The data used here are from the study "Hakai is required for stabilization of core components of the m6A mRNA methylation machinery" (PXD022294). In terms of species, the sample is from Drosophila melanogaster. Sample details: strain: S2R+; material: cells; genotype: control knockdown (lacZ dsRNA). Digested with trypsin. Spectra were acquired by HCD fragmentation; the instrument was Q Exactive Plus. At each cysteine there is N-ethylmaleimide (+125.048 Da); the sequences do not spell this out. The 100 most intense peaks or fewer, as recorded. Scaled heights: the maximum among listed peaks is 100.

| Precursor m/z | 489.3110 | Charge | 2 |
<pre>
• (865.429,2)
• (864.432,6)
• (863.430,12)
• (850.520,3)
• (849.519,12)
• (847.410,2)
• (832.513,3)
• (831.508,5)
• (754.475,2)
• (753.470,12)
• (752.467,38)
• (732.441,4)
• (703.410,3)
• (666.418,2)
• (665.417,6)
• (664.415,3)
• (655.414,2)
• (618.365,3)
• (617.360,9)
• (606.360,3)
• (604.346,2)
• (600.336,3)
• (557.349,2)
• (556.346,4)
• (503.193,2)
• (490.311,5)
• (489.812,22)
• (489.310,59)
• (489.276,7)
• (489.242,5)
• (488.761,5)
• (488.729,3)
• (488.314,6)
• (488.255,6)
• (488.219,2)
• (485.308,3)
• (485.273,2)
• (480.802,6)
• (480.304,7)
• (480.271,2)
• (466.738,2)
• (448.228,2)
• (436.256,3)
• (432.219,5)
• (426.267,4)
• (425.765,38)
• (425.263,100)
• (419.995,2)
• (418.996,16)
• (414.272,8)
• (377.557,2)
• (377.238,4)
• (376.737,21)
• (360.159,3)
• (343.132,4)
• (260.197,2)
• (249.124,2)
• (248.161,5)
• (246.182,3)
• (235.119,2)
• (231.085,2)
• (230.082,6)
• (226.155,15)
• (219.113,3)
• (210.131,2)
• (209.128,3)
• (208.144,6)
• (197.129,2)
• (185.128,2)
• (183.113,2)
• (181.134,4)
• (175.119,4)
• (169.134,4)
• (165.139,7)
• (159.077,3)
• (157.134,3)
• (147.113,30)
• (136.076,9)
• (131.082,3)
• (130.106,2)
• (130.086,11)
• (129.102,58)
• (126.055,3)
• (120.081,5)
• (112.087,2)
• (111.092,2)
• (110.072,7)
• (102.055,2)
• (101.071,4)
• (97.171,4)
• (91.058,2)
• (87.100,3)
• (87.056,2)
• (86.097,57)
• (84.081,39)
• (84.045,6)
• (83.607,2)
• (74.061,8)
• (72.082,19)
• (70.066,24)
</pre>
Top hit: KPPVAAPAVK (confident, 99%)
PTMs: none | Calculated monoisotopic mass: 976.6070 Da | Precursor error: +0.5 ppm | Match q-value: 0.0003 | Protein match: LD23647p (Dmel\CG5787, Q9VK59) | Position in protein: 551-560 | Organism: Drosophila melanogaster | Precursor neutral mass: 976.607 Da
Interpreted peaks: imm. P = 70.07; imm. V = 72.08; imm. K-NH3 = 84.08; y1-H2O = 129.10; y1-NH3 = 130.09; y1-H2O iso1 = 130.11; y1 = 147.11; int(PV-CO) = 169.13; int(PV) = 197.13; b2-H2O = 208.14; b2-NH3 = 209.13; b2 = 226.16; y2 = 246.18; y8²⁺ = 376.74; y8²⁺ iso1 = 377.24; y4 = 414.27; y9²⁺ = 425.26; y9²⁺ iso1 = 425.77; y9²⁺ iso2 = 426.27; int(PPVAA) = 436.26; p-H2O²⁺ = 480.30; p-H2O²⁺ iso1 = 480.80; y5 = 485.31; p²⁺ = 489.31; p²⁺ iso1 = 489.81; p²⁺ iso2 = 490.31; y6 = 556.35; y6 iso1 = 557.35; y7 = 655.41; b8 = 732.44; y8 = 752.47; y8 iso1 = 753.47; y8 iso2 = 754.48; b9 = 831.51; b9 iso1 = 832.51; y9 = 849.52; y9 iso1 = 850.52